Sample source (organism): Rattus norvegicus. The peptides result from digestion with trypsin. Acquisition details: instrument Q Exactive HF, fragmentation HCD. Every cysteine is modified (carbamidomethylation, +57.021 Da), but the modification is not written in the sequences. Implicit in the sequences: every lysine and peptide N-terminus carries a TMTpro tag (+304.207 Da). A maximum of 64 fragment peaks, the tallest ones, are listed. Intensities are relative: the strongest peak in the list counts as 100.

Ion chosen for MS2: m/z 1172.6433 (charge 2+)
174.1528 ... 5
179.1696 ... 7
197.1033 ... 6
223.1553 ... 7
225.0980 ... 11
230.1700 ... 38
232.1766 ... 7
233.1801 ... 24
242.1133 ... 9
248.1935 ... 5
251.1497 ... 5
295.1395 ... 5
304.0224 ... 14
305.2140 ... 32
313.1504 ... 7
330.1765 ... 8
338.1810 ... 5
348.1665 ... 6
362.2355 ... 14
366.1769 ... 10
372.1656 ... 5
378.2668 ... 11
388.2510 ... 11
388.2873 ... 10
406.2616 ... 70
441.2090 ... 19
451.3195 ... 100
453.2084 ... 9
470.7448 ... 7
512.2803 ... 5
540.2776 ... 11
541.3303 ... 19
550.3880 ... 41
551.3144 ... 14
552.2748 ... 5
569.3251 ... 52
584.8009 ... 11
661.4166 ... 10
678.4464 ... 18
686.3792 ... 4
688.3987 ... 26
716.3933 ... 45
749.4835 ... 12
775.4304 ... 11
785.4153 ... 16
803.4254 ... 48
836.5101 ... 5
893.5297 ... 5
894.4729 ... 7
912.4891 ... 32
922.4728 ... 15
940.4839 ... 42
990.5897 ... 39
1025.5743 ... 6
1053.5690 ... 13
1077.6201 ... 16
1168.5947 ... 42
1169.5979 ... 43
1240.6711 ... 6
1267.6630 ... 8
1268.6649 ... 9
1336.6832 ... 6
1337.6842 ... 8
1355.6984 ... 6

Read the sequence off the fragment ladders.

Precursor neutral mass is 2343.272 Da (m/z 1172.6433, charge state 2+).

The y ions, taken from the C-terminus, build up from water plus a proton (19.018):
y1 451.3195: +432.3017 = K(+304.21)
y2 550.3880: +99.0685 = V
y3 678.4464: +128.0584 = Q
y4 749.4835: +71.0371 = A
y5 836.5101: +87.0266 = S
y6 893.5297: +57.0196 = G
y7 990.5897: +97.0600 = P
y8 1077.6201: +87.0304 = S
What remains between the final y ion and the whole peptide (MH+)? 1266.66 = an unassigned stretch

Starting from a proton (1.007), the b series reads from the N-terminus:
b1 406.2616: +405.2543 = T with the terminal +304.21
b2 569.3251: +163.0635 = Y
b3 716.3933: +147.0682 = F
b4 803.4254: +87.0321 = S
b5 940.4839: +137.0585 = H
b6 1053.5690: +113.0851 = L/I
b7 1168.5947: +115.0257 = D
b8 1267.6630: +99.0683 = V

The matching sequence is TYFSHIDVSPGSAQVK, which has a calculated mass of 2343.272 Da. Caveat: nothing in these steps tells L from I.

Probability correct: 0.99
Identified fragments: 451.32: y1 | 550.39: y2 | 678.45: y3 | 749.48: y4 | 836.51: y5 | 893.53: y6 | 990.59: y7 | 1077.62: y8 | 406.26: b1 | 569.33: b2 | 716.39: b3 | 803.43: b4 | 940.48: b5 | 1053.57: b6 | 1168.59: b7 | 1267.66: b8 | 661.42: y3-NH3 | 551.31: b2-H2O | 785.42: b4-H2O | 922.47: b5-H2O | 1336.68: b9-H2O | 378.27: a1 | 541.33: a2 | 688.40: a3 | 775.43: a4 | 912.49: a5 | 1025.57: a6 | 197.10: internal-SH-CO | 223.16: internal-HI-CO | 225.10: internal-SH | 242.11: internal-SPG | 251.15: internal-HI | 313.15: internal-PGSA | 338.18: internal-SHI | 366.18: internal-HID | 372.17: internal-FSH | 441.21: internal-PGSAQ | 453.21: internal-SHID | 540.28: internal-PGSAQV | 305.21: tag ion | 1169.60: b7 iso1 | 1268.66: b8 iso1 | 1337.68: b9-H2O iso1